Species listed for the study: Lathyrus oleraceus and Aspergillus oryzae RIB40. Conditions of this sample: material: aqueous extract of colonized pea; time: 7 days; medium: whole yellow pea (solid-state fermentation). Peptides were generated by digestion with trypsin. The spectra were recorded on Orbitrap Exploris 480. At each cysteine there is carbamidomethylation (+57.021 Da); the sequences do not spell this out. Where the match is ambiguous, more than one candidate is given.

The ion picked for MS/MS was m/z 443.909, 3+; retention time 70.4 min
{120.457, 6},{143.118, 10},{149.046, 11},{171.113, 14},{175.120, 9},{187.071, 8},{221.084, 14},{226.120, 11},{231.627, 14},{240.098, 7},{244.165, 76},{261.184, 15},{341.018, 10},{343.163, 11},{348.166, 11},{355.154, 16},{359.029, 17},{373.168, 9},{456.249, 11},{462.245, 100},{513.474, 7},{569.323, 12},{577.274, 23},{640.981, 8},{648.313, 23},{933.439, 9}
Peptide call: VAIIDGLADPW(kyn)R (prob. 0.90)
Modifications: oxidation to kynurenine on W11 | Matched intensity: 50% | Bonds covered: 7 of 11 | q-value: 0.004 | From protein: DNA, SC102 (AO090102000079, Q2UB76) | Residues: 459-470 | Species: Aspergillus oryzae | Neutral mass: 1328.705 Da | Residues whose order the peaks leave open: V1-A2, D5-G6, P10-W11
Explained peaks:
* 462.245 = y_3+
* 577.274 = y_4+
* 648.313 = y_5+
* 231.627 = y_3++
* 171.113 = b_2+
* 569.323 = b_6+
* 348.166 = y_2-NH3+
* 143.118 = a_2+
* 175.120 = y_1+
* 933.439 = y_8+
* 187.071 = internal-AD